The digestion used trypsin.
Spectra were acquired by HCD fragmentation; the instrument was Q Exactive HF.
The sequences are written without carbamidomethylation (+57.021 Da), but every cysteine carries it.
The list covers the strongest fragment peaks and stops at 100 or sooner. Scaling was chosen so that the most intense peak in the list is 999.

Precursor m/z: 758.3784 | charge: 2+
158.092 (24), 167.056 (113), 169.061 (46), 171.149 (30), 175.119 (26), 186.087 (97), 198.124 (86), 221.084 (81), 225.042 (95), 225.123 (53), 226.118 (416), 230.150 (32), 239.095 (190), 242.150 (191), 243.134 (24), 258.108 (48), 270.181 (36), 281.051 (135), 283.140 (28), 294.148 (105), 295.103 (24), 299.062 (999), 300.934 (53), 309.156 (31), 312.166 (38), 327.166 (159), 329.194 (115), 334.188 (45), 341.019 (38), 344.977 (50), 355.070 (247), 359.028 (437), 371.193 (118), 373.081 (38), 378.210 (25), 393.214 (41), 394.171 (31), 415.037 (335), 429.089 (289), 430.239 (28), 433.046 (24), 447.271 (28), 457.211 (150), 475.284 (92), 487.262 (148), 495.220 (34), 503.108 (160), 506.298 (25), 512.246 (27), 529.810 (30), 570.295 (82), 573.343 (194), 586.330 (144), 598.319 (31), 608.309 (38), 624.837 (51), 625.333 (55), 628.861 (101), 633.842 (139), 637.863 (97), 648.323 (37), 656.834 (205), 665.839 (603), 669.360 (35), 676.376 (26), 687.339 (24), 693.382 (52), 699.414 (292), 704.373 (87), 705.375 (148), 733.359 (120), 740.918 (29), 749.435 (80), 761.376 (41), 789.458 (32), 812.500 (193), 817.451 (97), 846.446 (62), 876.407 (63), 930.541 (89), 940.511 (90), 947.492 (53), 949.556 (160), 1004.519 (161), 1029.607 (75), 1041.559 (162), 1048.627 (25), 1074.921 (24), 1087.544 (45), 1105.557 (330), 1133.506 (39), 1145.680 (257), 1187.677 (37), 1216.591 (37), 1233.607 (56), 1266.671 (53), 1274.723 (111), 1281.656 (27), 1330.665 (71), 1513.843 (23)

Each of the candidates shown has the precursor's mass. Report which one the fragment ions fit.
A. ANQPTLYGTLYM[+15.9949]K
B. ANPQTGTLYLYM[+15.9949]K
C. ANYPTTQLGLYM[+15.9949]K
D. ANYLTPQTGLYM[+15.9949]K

Pick B, ANPQTGTLYLYM[+15.9949]K. The b and y ion matches total 10 for A, 14 for B, 6 for C and 6 for D.

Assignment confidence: high
Annotation:
* 158.092 = a2
* 169.061 = b2-NH3
* 186.087 = b2
* 230.150 = y2-CH4SO
* 283.140 = b3
* 294.148 = y2
* 309.156 = internal PQT-H2O
* 327.166 = internal PQT
* 393.214 = y3-CH4SO
* 394.171 = b4-NH3
* 457.211 = y3
* 495.220 = b5-NH3
* 506.298 = y4-CH4SO
* 512.246 = b5
* 570.295 = y4
* 598.319 = internal PQTGTL
* 608.309 = y10-H2O²⁺
* 633.842 = y11-CH4SO²⁺
* 656.834 = y11-H2O²⁺
* 665.839 = y11²⁺
* 669.360 = y5-CH4SO
* 733.359 = y5
* 846.446 = y6
* 940.511 = y8-CH4SO
* 947.492 = y7
* 1004.519 = y8
* 1041.559 = y9-CH4SO
* 1087.544 = y9-H2O
* 1105.557 = y9
* 1216.591 = y10-NH3
* 1233.607 = y10
* 1266.671 = y11-CH4SO
* 1330.665 = y11